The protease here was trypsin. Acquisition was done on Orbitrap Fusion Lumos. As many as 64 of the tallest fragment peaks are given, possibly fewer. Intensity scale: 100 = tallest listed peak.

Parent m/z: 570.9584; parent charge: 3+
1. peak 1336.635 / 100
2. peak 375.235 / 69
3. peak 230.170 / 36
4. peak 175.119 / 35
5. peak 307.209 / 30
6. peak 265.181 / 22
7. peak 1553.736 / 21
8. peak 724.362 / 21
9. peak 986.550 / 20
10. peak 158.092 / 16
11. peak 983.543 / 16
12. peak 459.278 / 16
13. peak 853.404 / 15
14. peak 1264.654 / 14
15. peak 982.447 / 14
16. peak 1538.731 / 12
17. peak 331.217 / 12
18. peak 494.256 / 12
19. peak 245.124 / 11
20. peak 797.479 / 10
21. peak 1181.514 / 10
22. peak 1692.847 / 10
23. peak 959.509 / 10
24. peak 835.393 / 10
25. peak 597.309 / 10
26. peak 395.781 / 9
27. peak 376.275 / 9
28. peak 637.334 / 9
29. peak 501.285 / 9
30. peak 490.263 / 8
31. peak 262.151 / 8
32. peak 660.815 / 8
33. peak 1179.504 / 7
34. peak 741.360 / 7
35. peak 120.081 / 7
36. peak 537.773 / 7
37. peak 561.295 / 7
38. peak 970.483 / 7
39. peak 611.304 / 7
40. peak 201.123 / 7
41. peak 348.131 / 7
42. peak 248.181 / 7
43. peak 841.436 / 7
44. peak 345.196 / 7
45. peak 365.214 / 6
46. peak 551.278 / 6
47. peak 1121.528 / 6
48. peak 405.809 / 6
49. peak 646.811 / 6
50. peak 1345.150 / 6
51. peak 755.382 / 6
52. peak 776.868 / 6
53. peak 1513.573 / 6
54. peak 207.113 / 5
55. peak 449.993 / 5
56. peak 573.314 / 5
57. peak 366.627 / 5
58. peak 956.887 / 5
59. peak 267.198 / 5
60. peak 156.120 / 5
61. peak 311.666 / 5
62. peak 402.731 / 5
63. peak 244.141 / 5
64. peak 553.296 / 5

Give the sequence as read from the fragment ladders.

A neutral mass of 1709.853 Da follows from the precursor at m/z 570.9584 with charge 3+.

The y series goes from the C-terminus, and its starting value is water plus a proton (19.018):
y1 175.119: +156.101 = R
y2 262.151: +87.032 = S
y3 375.235: +113.084 = L/I
y4 490.263: +115.028 = D
y5 637.334: +147.071 = F
y6 724.362: +87.028 = S
y7 853.404: +129.042 = E
y8 982.447: +129.043 = E
Going from the last y ion to the whole peptide (MH+): 728.41 = residues left unassigned

b ladder as read from the N-terminus, with a proton (1.007) as the base:
b1 331.217: +330.210 = T with the terminal +229.16
b2 459.278: +128.061 = Q
b3 573.314: +114.036 = N
b(n) 1336.635: +763.321 = residues left unassigned
Spacing between the final b ion and MH+ minus water: 356.22 = residues left unassigned

The complement of y 982.447 lies 156.11 from b 573.314: R

The matched peptide reads [TMT6plex]-TQNREESFDISR and has a calculated mass of 1709.854 Da. Caveat: nothing in these steps tells L from I.

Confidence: secure
Matched peaks: 120.081: immonium F; 158.092: y1-NH3; 175.119: y1; 201.123: int(IS); 230.170: whole tag; 244.141: y2-H2O; 245.124: y2-NH3; 262.151: y2; 331.217: b1; 365.214: b4 2+; 375.235: y3; 459.278: b2; 490.263: y4; 494.256: b6 2+; 537.773: b7 2+; 573.314: b3; 611.304: b8 2+; 637.334: y5; 724.362: y6; 835.393: y7-H2O; 841.436: b5-NH3; 853.404: y7; 970.483: b6-NH3; 982.447: y8; 1121.528: y9-NH3; 1336.635: b9